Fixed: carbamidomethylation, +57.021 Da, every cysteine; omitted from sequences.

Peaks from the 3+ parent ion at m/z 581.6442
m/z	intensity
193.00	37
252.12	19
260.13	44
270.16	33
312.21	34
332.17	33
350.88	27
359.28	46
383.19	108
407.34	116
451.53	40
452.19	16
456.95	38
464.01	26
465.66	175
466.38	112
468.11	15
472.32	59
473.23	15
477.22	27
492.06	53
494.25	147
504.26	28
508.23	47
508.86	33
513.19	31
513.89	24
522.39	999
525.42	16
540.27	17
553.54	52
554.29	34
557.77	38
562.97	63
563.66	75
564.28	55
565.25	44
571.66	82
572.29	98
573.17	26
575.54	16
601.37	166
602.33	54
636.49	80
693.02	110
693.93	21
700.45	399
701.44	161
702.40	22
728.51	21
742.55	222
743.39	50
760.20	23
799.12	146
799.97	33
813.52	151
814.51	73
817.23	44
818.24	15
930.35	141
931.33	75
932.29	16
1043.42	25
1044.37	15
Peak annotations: 260.13 -> y2 +LK, 359.28 -> y3 +V, 472.32 -> y4 +L, 601.37 -> y5 +E, 700.45 -> y6 +V, 813.52 -> y7 +L, 407.34 -> y7^2+, 464.01 -> y8^2+ +L, 760.20 -> b6, 817.23 -> b7 +G, 930.35 -> b8 +L, 465.66 -> b8^2+, 1043.42 -> b9 +L, 522.39 -> b9^2+, 571.66 -> b10^2+ +V, 636.49 -> b11^2+ +E, 693.02 -> b12^2+ +L, 742.55 -> b13^2+ +V, 799.12 -> b14^2+ +L, 473.23 -> y4 isotope, 602.33 -> y5 isotope, 701.44 -> y6 isotope, 814.51 -> y7 isotope, 818.24 -> b7 isotope, 931.33 -> b8 isotope, 1044.37 -> b9 isotope
Putative peptide: FHDCEAGLLVELVLK (almost certain)
Monoisotopic mass: 1741.9073 Da | Error: +2.0 ppm | Precursor neutral mass: 1741.911 Da | Termini: one end was not made by the enzyme

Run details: Acquired on Orbitrap Fusion ETD with CID. Fragments were measured at unit resolution, so match them within 0.5 m/z. The peptides are synthetic standards.